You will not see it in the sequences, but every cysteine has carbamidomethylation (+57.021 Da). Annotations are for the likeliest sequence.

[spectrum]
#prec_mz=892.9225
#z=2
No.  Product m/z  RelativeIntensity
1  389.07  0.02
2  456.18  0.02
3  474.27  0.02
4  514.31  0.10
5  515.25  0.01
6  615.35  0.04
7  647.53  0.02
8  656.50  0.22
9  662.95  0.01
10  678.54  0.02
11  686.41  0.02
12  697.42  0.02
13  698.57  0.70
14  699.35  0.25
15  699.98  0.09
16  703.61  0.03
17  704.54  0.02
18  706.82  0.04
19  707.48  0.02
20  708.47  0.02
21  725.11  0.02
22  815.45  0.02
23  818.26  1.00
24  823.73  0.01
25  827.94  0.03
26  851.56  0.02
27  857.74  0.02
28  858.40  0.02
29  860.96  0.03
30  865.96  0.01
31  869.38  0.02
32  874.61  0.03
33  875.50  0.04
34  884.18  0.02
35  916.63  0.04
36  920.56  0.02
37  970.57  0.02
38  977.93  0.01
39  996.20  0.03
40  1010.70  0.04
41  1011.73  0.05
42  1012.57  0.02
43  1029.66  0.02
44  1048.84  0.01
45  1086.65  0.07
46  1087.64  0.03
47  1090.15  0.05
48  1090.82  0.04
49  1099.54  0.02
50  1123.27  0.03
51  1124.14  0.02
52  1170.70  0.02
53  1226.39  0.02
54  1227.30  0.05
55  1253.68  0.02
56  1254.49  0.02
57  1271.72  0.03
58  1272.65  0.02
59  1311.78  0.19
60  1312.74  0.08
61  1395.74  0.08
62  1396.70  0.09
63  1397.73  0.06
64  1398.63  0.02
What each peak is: 514.31: y5, 615.35: y6 +T, 686.41: y7 +A, 815.45: y8 +E, 916.63: y9 +T, 1086.65: y11 +GL, 1311.78: y14 +PGA, 656.50: y14^2, 699.35: b7, 970.57: b10 +GLT, 1099.54: b11 +E, 1271.72: b13 +AT, 1011.73: y10-H2O, 1395.74: y15-NH3, 1253.68: b13-H2O, 515.25: y5 iso1, 1087.64: y11 iso1, 1254.49: b13-H2O iso1, 1272.65: b13 iso1, 1312.74: y14 iso1
Call: WDATPGAGLTEATPGANR
Assignment confidence: confident
Lower-ranked matches: none found
Mods: none
Formula: C76H117N23O27
Theoretical neutral mass: 1783.8489 Da
Error: -10.3 ppm
Share of listed intensity explained: 32%
Backbone bonds with an ion: 7 of 17

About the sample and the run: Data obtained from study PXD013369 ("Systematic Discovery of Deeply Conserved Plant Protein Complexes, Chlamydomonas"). This sample is of Chlamydomonas reinhardtii origin. Recorded for this sample: run type: fraction series; strain: UTEX 2337 (cell wall-less); material: whole cells; extract: nuclear extract (CelLytic PN kit); method: size exclusion fractionation (BioSep-SEC-s4000), Orbitrap Fusion; fraction: 34. Proteins were cut into peptides with trypsin. Fragment m/z values are accurate only to about 0.5.